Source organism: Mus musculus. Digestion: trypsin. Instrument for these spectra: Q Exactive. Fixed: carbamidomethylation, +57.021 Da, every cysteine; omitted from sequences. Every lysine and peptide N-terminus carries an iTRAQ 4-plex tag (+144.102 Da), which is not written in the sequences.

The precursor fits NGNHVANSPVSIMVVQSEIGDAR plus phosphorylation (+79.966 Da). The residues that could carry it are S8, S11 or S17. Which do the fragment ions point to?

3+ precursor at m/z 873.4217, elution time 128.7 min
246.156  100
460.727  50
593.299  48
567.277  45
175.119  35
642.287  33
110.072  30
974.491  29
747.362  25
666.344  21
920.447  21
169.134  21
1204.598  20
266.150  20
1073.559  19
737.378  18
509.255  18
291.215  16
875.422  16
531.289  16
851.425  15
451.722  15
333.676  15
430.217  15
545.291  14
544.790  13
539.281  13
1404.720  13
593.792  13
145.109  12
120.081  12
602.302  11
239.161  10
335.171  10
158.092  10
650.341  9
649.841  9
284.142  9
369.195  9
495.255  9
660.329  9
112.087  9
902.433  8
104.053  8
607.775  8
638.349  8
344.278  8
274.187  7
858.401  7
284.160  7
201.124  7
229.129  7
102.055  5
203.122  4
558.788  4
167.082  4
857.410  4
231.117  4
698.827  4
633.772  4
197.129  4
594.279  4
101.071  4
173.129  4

Checked against b10 2+ at 607.775 and y13 at 1404.720: S8 fits, no fit for S11. S8, not S17, is consistent with y7 at 747.362, y9 at 974.491 and y10 at 1073.559. Modified at S8: NGNHVANS(ph)PVSIMVVQSEIGDAR.

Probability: 99%
Ions assigned: 246.16 y2, 460.73 b8-H3PO4 2+, 567.28 b4, 175.12 y1, 642.29 b11-H2O 2+, 110.07 Imm-H, 974.49 y9, 747.36 y7, 666.34 b5, 920.45 b8-H3PO4, 169.13 int(PV-CO), 1204.60 y11, 266.15 y5 2+, 1073.56 y10, 737.38 b6, 509.26 b9-H3PO4 2+, 875.42 y8, 531.29 y5, 851.43 b7, 333.68 b5 2+, 430.22 b3, 539.28 a4, 1404.72 y13, 145.11 whole tag, 602.30 b11-H3PO4 2+, 158.09 y1-NH3, 650.34 y12-H2O 2+, 284.14 b4 2+, 369.20 b6 2+, 660.33 y6, 112.09 Imm-R-NH3, 104.05 Imm-M, 607.78 b10 2+, 638.35 a5, 858.40 y8-NH3, 284.16 int(PVS), 201.12 int(SI), 229.13 y2-NH3, 102.06 Imm-E, 203.12 int(MV-CO), 558.79 b10-H3PO4 2+, 857.41 y8-H2O, 231.12 int(MV), 698.83 b12-H2O 2+, 197.13 int(PV), 101.07 Imm-Q, 173.13 int(SI-CO)